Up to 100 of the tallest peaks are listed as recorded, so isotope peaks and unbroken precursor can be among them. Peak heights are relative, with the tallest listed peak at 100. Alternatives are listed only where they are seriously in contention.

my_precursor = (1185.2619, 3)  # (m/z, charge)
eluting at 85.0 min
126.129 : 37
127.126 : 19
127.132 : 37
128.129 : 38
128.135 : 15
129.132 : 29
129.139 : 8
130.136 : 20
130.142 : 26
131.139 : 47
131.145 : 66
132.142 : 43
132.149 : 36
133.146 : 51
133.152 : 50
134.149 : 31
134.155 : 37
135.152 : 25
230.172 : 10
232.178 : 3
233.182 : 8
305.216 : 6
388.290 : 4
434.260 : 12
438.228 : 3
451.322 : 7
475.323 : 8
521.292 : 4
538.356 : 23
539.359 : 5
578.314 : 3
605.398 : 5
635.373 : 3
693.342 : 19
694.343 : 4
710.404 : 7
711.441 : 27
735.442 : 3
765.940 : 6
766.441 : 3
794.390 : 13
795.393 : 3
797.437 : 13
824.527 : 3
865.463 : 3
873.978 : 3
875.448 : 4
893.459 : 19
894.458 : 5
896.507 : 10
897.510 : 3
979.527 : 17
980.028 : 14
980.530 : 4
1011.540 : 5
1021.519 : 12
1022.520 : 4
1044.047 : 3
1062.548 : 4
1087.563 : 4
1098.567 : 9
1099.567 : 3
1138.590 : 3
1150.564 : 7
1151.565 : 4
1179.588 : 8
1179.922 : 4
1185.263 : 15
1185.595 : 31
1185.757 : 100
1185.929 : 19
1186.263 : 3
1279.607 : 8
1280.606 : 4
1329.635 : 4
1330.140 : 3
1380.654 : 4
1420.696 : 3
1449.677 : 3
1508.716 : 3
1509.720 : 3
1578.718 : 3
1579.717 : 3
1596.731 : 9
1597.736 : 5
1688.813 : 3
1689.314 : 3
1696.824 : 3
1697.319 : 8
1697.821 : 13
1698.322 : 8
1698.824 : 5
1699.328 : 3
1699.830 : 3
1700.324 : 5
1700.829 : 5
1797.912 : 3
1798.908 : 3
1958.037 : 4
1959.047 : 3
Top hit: (+304.21)-ESGDTVQEETSEPNSEK(+304.21)SDVSGDSK(+304.21)
Confidence: confident
Precursor error: +7.5 ppm
Intensity explained: 80%
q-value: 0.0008
Source protein: p21-activated protein kinase-interacting protein 1 (Pak1ip1, Q9DCE5)
Organism: Mus musculus
Measured neutral mass: 3552.764 Da
Order taken from the database: P13-N14, S15-E16, G22-D23
Annotated peaks:
reporter	126.129
reporter	127.126
reporter	127.132
reporter	128.129
reporter	128.135
reporter	129.132
reporter	129.139
reporter	130.136
reporter	130.142
reporter	131.139
reporter	131.145
reporter	132.142
reporter	132.149
reporter	133.146
reporter	133.152
reporter	134.149
reporter	134.155
reporter	135.152
intact tag	305.216
b1+	434.260
y1+	451.322
b2+	521.292
y2+	538.356
y2+ M+1	539.359
b3+	578.314
y3-H2O+	635.373
b4+	693.342
b4+ M+1	694.343
y4+	710.404
y9++	765.940
y9++ M+1	766.441
b5+	794.390
b5+ M+1	795.393
y5+	797.437
y11-NH3++	865.463
y11++	873.978
b6-H2O+	875.448
b6+	893.459
b6+ M+1	894.458
y6+	896.507
y6+ M+1	897.510
y13++	979.527
y13++ M+1	980.028
y13++ M+2	980.530
y7+	1011.540
b7+	1021.519
b7+ M+1	1022.520
y14++	1044.047
y15++	1087.563
y8+	1098.567
y8+ M+1	1099.567
b8+	1150.564
b8+ M+1	1151.565
p-NH3+++	1179.588
p-NH3+++ M+1	1179.922
p+++	1185.263
p+++ M+1	1185.595
p+++ M+2	1185.929
p+++ M+3	1186.263
b9+	1279.607
b9+ M+1	1280.606
b19++	1329.635
b19++ M+1	1330.140
b10+	1380.654
b11-H2O+	1449.677
b23++	1508.716
b12-H2O+	1578.718
b12-H2O+ M+1	1579.717
b12+	1596.731
b12+ M+1	1597.736
y13+	1958.037
y13+ M+1	1959.047

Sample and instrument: The sample was sourced from Mus musculus. Sample details: run type: fraction series; material: hippocampus; fraction: 11. Digest: trypsin. Which instrument and fragmentation? Orbitrap Exploris 480 and HCD.